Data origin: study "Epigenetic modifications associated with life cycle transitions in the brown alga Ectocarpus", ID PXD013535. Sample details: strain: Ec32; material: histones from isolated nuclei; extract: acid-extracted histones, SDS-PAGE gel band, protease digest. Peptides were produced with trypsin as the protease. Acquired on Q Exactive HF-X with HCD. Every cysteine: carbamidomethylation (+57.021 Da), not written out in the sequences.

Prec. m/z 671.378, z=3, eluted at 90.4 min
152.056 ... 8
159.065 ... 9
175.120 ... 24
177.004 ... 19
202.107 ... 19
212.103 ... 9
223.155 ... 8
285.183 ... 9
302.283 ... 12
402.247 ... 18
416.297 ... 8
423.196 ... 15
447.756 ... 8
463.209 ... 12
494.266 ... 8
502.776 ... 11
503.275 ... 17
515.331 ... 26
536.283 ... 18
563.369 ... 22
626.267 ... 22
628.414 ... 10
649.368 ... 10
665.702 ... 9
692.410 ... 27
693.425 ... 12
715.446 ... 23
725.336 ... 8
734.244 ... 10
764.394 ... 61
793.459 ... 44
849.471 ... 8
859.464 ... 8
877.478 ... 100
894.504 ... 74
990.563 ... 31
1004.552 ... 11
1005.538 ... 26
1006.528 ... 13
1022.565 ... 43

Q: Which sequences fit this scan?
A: N(deam)GIHILDLIQTTEFLKR
Probability: 0.95
Competing matches: none

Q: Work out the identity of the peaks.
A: 175.120 = y(1), 416.297 = y(3), 563.369 = y(4), 692.410 = y(5), 793.459 = y(6), 894.504 = y(7), 447.756 = y(7)(2+), 1022.565 = y(8), 423.196 = b(4), 212.103 = b(4)(2+), 536.283 = b(5), 649.368 = b(6), 764.394 = b(7), 877.478 = b(8), 990.563 = b(9), 1004.552 = y(8)-H2O, 1005.538 = y(8)-NH3, 502.776 = y(8)-H2O(2+), 503.275 = y(8)-NH3(2+), 859.464 = b(8)-H2O, 665.702 = precursor-NH3(3+)

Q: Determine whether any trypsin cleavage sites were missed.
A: 1, located after K16.

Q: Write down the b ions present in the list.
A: b4, b5, b6, b7, b8 and b9.